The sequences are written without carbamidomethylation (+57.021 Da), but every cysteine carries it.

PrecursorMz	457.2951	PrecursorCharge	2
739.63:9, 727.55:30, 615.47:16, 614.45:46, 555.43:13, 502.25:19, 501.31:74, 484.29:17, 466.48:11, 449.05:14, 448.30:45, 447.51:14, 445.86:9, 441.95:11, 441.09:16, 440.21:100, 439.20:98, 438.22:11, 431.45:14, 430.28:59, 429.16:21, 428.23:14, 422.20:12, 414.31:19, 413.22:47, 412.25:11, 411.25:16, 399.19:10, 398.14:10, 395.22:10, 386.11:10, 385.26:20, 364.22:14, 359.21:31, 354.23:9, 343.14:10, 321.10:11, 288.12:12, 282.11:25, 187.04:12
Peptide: VSLLAAALR - 99%
Elemental formula: C41H76N12O11
Error: -0.0 ppm
Bond coverage: 7 of 8
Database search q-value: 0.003
From protein: Monofunctional C1-tetrahydrofolate synthase, mitochondrial (Mthfd1l, Q3V3R1)
Protein's organism: Mus musculus
Observed mass: 912.576 Da
Specificity: one end was not made by the enzyme
Order taken from the database: V1-S2
Identified fragments:
y2 288.12
y3 359.21
y4 430.28
y5 501.31
y6 614.45
y7 727.55
y7++ 364.22
b2 187.04
b4 413.22
b5 484.29
b6 555.43
b8 739.63
b3-H2O 282.11
b4-H2O 395.22
parent-H2O++ 448.30
y4 13C 431.45
y5 13C 502.25
y6 13C 615.47

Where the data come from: Sample species: Mus musculus. Conditions of this sample: strain: Neuro2A; material: cells; extract: anti-FLAG immunoprecipitate. Proteolytic enzyme: trypsin. Instrument | LTQ Orbitrap. Low-resolution MS/MS; allow 0.5 m/z on fragment masses.